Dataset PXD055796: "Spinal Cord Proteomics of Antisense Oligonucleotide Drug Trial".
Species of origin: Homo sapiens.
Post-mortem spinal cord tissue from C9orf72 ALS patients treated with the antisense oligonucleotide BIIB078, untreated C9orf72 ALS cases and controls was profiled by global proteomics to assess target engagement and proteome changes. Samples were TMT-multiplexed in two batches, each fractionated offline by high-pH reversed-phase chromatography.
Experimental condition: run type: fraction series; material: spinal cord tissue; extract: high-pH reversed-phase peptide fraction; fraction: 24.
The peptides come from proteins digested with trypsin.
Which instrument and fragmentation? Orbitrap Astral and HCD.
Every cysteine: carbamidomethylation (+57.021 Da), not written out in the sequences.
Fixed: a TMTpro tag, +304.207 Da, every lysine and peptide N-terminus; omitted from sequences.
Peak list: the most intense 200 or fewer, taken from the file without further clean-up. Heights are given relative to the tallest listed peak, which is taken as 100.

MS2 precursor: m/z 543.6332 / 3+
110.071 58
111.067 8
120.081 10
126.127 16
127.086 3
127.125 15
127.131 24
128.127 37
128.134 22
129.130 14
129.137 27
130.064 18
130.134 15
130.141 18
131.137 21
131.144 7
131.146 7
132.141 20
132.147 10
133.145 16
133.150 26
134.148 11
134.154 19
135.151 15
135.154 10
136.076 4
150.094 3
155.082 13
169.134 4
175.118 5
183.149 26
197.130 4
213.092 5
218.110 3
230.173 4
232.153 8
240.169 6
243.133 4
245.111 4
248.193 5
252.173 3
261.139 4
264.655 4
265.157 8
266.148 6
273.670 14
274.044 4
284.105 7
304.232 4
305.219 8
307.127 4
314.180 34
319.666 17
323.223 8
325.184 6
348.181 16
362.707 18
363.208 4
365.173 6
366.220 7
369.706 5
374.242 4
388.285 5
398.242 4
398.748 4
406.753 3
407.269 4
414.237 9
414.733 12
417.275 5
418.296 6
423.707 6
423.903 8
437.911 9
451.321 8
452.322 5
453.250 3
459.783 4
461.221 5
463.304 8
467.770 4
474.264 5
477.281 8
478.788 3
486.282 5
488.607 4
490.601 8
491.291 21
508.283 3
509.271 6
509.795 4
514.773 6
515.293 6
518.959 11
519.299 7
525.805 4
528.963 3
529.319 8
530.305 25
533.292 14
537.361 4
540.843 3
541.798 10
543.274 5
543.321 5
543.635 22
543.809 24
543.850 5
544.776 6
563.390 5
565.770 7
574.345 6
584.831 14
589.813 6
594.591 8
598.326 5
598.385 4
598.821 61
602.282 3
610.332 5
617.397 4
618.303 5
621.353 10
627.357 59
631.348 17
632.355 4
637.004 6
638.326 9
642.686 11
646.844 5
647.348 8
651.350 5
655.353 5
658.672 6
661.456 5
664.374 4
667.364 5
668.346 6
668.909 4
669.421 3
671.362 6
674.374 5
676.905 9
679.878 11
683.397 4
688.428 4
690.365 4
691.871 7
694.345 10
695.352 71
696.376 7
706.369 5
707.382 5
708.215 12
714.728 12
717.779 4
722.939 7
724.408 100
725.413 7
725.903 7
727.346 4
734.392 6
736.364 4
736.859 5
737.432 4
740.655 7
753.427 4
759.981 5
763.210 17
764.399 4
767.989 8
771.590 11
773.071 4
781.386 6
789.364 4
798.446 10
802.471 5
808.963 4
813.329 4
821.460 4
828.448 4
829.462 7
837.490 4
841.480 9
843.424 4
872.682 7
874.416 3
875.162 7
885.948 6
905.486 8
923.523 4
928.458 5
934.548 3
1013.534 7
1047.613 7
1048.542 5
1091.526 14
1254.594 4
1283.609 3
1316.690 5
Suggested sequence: WM(ox)GPIPPAVNAR (confidence 0.99)
Mods: oxidation on M2; Calculated monoisotopic mass: 1627.8829 Da; Backbone bonds with an ion: 8 of 11; Order not fixed by the main ion series: A8-A11
Marked peaks: 126.127 [reporter ion], 127.125 [reporter ion], 127.131 [reporter ion], 128.127 [reporter ion], 128.134 [reporter ion], 129.130 [reporter ion], 129.137 [reporter ion], 130.134 [reporter ion], 130.141 [reporter ion], 131.137 [reporter ion], 131.144 [reporter ion], 131.146 [reporter ion], 132.141 [reporter ion], 132.147 [reporter ion], 133.145 [reporter ion], 133.150 [reporter ion], 134.148 [reporter ion], 134.154 [reporter ion], 135.151 [reporter ion], 135.154 [reporter ion], 175.118 [y1], 266.148 [internal-PPA], 314.180 [y6^2], 362.707 [y7^2], 363.208 [y7^2+i], 463.304 [a1], 467.770 [y9^2], 491.291 [b1], 530.305 [y5], 543.635 [parent^3], 610.332 [a2], 627.357 [y6], 631.348 [b3-CH4SO], 632.355 [b3-CH4SO+i], 638.326 [b2], 695.352 [b3], 707.382 [y7-NH3], 724.408 [y7], 725.413 [y7+i], 837.490 [y8], 841.480 [b5-CH4SO], 905.486 [b5], 934.548 [y9]